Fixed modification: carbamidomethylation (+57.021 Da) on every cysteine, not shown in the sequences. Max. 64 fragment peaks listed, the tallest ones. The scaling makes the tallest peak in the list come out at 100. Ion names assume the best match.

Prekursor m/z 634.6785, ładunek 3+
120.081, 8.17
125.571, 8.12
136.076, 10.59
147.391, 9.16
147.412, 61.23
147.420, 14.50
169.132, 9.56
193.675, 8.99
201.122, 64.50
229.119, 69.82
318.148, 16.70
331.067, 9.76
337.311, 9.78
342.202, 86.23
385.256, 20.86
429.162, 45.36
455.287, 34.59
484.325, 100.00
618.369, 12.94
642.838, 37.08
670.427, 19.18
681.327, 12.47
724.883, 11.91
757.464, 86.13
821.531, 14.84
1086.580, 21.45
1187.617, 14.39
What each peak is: 385.256 y3, 484.325 y4, 670.427 y6, 757.464 y7, 1086.580 y10, 1187.617 y11, 642.838 y12^2+, 229.119 b2, 342.202 b3, 455.287 b4, 201.122 a2, 429.162 int(PTDD), 136.076 Y immonium
Possible sequences:
  DILLYPTDDVSSVVLPR - 99%
Calculated monoisotopic mass: 1901.0146 Da | Mass error: -0.5 ppm | Matched intensity: 75% | Order not shown by the fragments: D1-I2, D8-V10, S12-V13, L15-R17

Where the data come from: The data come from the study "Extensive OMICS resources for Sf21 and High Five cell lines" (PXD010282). The study covers Spodoptera frugiperda and Trichoplusia ni. Experimental condition: strain: High Five; material: cells; extract: tryptic peptides, high pH reversed-phase prefractionated; method: MaxQuant Andromeda peak list, HCD FTMS. Protein cleavage by trypsin. Processing: isotope clusters collapsed and converted to charge 1; other peaks left as measured.